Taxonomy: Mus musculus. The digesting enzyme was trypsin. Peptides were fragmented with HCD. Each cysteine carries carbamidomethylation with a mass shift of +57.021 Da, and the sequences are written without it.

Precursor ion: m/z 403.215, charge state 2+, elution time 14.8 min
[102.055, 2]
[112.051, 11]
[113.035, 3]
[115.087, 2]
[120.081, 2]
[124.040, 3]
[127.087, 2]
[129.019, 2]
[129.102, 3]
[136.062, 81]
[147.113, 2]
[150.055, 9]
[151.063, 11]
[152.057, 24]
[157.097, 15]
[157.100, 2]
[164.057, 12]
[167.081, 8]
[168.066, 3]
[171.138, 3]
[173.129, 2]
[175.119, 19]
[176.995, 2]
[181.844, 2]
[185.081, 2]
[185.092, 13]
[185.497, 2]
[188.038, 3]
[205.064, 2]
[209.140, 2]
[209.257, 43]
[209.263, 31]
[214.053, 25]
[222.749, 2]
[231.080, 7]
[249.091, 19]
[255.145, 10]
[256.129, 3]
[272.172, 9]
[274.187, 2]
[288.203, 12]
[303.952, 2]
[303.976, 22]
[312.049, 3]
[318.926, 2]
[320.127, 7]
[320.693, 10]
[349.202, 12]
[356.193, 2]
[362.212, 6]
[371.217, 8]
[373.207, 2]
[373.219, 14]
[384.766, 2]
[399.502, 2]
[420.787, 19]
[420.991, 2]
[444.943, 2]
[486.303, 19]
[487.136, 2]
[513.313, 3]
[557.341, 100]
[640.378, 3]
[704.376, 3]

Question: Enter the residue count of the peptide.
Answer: Number of residues: 7.

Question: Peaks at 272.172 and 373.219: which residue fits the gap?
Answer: With a residue mass of 101.048, threonine (T) matches the gap of 101.047.

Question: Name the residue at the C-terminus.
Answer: R, that is, arginine.

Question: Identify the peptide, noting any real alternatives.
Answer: TM[+15.9949]AITPR 0.99

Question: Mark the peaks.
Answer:
y(1) 175.119
b(2)-CH4SO 185.092
b(2)-H2O 231.080
b(2) 249.091
y(2)-NH3 255.145
b(3)-CH4SO 256.129
y(2) 272.172
b(3) 320.127
y(3)-NH3 356.193
prec-CH4SO(2+) 371.217
y(3) 373.219
y(4) 486.303
y(5) 557.341
y(6)-CH4SO 640.378
y(6) 704.376

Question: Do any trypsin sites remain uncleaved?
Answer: None.

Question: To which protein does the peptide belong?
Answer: Cytoplasmic dynein 1 heavy chain 1 (Dync1h1, Q9JHU4), residues 3166 to 3172.